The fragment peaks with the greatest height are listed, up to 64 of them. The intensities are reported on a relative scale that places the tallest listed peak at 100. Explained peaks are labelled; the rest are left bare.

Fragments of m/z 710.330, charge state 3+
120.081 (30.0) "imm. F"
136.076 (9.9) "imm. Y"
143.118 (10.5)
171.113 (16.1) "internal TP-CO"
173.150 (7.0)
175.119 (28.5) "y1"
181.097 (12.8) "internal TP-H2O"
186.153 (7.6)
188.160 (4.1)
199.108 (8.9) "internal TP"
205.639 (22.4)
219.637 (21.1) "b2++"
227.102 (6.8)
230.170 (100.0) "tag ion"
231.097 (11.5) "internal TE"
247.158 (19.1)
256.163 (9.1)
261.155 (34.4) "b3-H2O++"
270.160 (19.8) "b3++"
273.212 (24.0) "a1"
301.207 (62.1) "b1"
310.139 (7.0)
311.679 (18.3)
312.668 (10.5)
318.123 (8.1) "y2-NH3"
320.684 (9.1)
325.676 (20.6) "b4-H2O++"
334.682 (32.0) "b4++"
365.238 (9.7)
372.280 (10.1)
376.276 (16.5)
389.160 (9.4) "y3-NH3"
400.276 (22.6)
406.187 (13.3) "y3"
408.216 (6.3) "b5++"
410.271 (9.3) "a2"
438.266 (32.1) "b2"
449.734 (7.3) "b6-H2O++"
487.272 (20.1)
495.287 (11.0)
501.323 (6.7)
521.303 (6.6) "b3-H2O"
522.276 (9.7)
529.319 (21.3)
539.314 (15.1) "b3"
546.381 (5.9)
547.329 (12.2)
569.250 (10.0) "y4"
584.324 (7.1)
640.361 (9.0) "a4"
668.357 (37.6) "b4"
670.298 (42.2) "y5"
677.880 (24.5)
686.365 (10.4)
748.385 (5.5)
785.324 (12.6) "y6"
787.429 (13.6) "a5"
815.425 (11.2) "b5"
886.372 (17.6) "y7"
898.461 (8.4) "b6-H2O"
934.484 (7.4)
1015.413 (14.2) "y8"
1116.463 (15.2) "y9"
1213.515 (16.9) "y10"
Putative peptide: (+229.16)-AHTEFTPTETDTYAC(+57.02)R (99%)
Mods: a TMT 6/10/11-plex tag on the N-terminus and carbamidomethylation on C15; Elemental formula: C88[13C]4H138N23[15N]O32S; Theoretical neutral mass: 2127.9734 Da; Share of listed intensity explained: 69%; Bond coverage: 14 of 15; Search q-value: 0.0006; Protein: Beta-2-microglobulin (B2m, P01887); Species: Mus musculus; Specificity: one end was not made by the enzyme

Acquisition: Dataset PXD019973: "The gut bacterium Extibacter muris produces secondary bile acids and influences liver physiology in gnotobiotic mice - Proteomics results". Sample organism: Mus musculus. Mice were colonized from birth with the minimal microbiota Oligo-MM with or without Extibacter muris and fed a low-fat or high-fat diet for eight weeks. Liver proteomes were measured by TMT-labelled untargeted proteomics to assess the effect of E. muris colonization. Protease for the digest: trypsin. MS instrument: Q Exactive HF.